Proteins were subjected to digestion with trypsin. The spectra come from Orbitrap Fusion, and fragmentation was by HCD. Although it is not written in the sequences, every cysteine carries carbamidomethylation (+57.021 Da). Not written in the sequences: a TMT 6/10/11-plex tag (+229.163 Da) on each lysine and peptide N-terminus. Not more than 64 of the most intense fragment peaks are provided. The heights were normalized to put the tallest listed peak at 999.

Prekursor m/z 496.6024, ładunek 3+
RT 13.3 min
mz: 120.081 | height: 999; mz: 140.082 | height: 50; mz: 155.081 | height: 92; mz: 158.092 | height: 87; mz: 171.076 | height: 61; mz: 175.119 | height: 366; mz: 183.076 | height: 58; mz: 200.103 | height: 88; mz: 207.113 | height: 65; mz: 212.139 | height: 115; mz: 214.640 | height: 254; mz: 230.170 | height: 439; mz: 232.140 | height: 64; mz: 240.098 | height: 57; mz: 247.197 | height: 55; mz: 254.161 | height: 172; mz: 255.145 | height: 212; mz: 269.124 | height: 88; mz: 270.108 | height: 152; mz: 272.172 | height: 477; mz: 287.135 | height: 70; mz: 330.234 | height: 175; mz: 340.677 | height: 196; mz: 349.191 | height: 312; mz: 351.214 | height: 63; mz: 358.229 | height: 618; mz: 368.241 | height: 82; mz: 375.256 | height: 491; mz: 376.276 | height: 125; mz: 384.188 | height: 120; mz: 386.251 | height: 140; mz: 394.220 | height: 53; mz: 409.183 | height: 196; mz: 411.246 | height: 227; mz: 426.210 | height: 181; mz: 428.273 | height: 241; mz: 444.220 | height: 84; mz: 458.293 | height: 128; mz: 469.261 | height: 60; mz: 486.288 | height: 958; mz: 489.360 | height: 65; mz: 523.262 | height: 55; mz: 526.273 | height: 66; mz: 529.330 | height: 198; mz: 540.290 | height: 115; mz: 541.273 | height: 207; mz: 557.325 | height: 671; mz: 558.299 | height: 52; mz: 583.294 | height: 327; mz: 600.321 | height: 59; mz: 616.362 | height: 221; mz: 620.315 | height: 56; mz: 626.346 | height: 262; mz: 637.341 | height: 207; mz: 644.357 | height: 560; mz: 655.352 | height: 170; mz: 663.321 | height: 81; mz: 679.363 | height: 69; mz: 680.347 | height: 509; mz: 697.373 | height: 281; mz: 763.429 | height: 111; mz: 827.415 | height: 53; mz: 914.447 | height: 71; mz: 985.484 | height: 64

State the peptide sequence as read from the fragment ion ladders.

The precursor's neutral mass is 1486.785 Da, given m/z 496.6024 and charge 3+.

Start at 19.018 (water plus a proton) and follow the y series from the C-terminus:
y1 175.119: +156.101 = R
y2 272.172: +97.053 = P
y3 428.273: +156.101 = R
y5 600.321: +172.048 = possibly D + G (order not shown)
y6 697.373: +97.052 = P
Step from the final y ion to the whole peptide (MH+): 790.42 = residues left unassigned

The b series is read from the N-terminus and starts from a proton (1.007):
b1 358.229: +357.222 = Q with the terminal +229.16
b2 486.288: +128.059 = Q
b3 557.325: +71.037 = A
b4 644.357: +87.032 = S

Between the cleavages of b 644.357 and y 697.373, by the precursor mass: 147.07 = F

These steps get as far as QQASFP{172.048}RPR, leaving the gaps open.

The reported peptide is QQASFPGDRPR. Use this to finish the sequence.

- GD: calculated 172.048, observed 172.048
Its calculated mass is 1486.784 Da, and the precursor gives 1486.785.

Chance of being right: 0.99
Matched peaks: 120.081 [imm F], 155.081 [int PG], 158.092 [y1-NH3], 175.119 [y1], 200.103 [int QA], 214.640 [y3 2+], 230.170 [whole tag], 254.161 [y2-H2O], 255.145 [y2-NH3], 269.124 [int QAS-H2O], 270.108 [int PGD], 272.172 [y2], 287.135 [int QAS], 330.234 [a1], 340.677 [y6-NH3 2+], 349.191 [y6 2+], 358.229 [b1], 411.246 [y3-NH3], 426.210 [int PGDR], 428.273 [y3], 458.293 [a2], 469.261 [b2-NH3], 486.288 [b2], 523.262 [int PGDRP], 526.273 [y4-NH3], 529.330 [a3], 557.325 [b3], 583.294 [y5-NH3], 600.321 [y5], 616.362 [a4], 626.346 [b4-H2O], 644.357 [b4], 679.363 [y6-H2O], 680.347 [y6-NH3], 697.373 [y6], 827.415 [y7-NH3], 914.447 [y8-NH3], 985.484 [y9-NH3]